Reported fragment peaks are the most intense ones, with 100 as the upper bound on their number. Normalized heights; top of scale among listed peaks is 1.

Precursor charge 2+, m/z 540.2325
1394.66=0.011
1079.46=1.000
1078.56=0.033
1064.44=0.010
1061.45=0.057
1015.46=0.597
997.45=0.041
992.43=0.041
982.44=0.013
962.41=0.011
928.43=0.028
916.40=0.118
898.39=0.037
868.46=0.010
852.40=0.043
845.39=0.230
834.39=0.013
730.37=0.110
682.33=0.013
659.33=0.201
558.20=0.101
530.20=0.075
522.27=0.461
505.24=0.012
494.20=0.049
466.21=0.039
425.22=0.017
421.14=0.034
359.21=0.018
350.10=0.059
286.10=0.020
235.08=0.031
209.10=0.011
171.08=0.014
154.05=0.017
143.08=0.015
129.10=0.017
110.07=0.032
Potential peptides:
  SM[Oxidation]DAHPSRY (prob. 99%)
Chemical formula: C44H66N14O16S
Monoisotopic mass: 1078.4502 Da
Precursor error: +0.2 ppm
Share of listed intensity explained: 70%
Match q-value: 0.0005
Observed mass: 1078.450 Da
Residues the ladder does not order: S7-R8
Peak annotations: 425.22 -> y3 | 522.27 -> y4 | 659.33 -> y5 | 730.37 -> y6 | 845.39 -> y7 | 992.43 -> y8 | 235.08 -> b2 | 350.10 -> b3 | 421.14 -> b4 | 558.20 -> b5 | 898.39 -> b8 | 505.24 -> y4-NH3 | 928.43 -> y8-CH4SO | 171.08 -> b2-CH4SO | 286.10 -> b3-CH4SO | 494.20 -> b5-CH4SO | 834.39 -> b8-CH4SO | 530.20 -> a5 | 1079.46 -> p | 110.07 -> immonium H

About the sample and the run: The sample material stems from Homo sapiens. Recorded for this sample: strain: HCT116; material: colon cancer cells. Which protease was used? None; the peptides were measured undigested. Data acquired on Orbitrap Fusion Lumos.